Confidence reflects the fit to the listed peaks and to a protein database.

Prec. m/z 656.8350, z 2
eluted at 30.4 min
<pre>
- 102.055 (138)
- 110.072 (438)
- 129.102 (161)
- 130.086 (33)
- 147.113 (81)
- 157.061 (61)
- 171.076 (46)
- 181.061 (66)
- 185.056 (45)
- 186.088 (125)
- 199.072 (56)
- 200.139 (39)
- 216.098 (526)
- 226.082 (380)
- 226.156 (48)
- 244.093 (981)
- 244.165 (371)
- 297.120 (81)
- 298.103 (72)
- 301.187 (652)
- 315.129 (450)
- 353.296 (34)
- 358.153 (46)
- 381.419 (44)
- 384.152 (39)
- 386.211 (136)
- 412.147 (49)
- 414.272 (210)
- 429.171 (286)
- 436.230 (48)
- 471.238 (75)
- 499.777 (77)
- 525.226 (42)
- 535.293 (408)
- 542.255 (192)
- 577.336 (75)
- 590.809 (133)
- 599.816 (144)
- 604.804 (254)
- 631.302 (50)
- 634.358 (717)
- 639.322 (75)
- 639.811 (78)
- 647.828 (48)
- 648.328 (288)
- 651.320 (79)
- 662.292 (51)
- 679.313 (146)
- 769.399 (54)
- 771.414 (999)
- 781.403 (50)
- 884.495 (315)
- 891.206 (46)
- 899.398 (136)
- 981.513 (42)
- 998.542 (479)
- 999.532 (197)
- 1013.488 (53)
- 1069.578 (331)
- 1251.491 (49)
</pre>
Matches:
* NEANLHGYIGPK [99%]
PTMs: none
Elemental formula: C58H89N17O18
Calculated mass: 1311.6571 Da
Mass error: -1.3 ppm
Share of listed intensity explained: 88%
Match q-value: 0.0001
Precursor neutral mass: 1311.655 Da
Order not fixed by the main ion series: none
Fragment matches:
m/z 102.055: Imm-E
m/z 110.072: Imm-H
m/z 129.102: y1-H2O
m/z 130.086: y1-NH3
m/z 147.113: y1
m/z 186.088: int(AN)
m/z 216.098: a2
m/z 226.082: b2-H2O
m/z 226.156: y2-H2O
m/z 244.093: b2
m/z 244.165: y2
m/z 297.120: b3-H2O
m/z 298.103: b3-NH3
m/z 301.187: y3
m/z 315.129: b3
m/z 358.153: int(HGY)
m/z 386.211: y7 2+
m/z 412.147: b4-NH3
m/z 414.272: y4
m/z 429.171: b4
m/z 436.230: int(ANLH)
m/z 471.238: int(LHGY)
m/z 499.777: y9 2+
m/z 525.226: b5-NH3
m/z 535.293: y10 2+
m/z 542.255: b5
m/z 577.336: y5
m/z 590.809: y11-H2O 2+
m/z 599.816: y11 2+
m/z 634.358: y6
m/z 647.828: parent-H2O 2+
m/z 648.328: parent-NH3 2+
m/z 651.320: a6
m/z 662.292: b6-NH3
m/z 679.313: b6
m/z 771.414: y7
m/z 884.495: y8
m/z 899.398: b8
m/z 981.513: y9-NH3
m/z 998.542: y9
m/z 1069.578: y10

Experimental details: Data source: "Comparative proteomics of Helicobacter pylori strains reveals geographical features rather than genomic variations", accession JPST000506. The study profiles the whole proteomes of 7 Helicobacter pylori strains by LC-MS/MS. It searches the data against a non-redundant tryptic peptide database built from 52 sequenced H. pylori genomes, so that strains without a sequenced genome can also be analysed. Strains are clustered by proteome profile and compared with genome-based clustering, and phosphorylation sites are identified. Experimental condition: organism: Helicobacter pylori. Digestion enzyme: trypsin.